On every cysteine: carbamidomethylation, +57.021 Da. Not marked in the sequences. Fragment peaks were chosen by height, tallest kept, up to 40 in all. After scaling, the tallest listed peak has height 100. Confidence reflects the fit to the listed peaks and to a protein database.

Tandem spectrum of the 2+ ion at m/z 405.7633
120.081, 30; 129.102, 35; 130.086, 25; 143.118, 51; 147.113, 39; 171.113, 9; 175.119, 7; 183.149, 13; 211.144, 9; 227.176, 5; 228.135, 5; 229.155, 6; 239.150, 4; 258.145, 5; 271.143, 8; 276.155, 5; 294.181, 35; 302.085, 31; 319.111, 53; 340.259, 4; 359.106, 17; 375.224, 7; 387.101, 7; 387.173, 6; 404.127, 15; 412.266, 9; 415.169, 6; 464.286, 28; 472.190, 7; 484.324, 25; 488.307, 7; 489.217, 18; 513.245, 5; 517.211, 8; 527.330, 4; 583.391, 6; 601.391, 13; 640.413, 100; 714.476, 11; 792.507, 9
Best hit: GIGVVRPL
Match confidence: 0.95
Modifications: none
Error: -0.3 ppm
Intensity explained: 32%
Bond coverage: 4 of 7
Precursor neutral mass: 809.512 Da
Specificity: one end was not made by the enzyme
What each peak is:
a2+ 143.118
b2+ 171.113
y2-H2O+ 211.144
b3+ 228.135
y2+ 229.155
int. GVVR 412.266
y4+ 484.324
y5+ 583.391
y6+ 640.413

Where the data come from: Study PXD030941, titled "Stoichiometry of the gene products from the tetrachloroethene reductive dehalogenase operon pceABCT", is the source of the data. Proteolysis was carried out with trypsin. Tandem mass spectra were obtained on Orbitrap Exploris 480.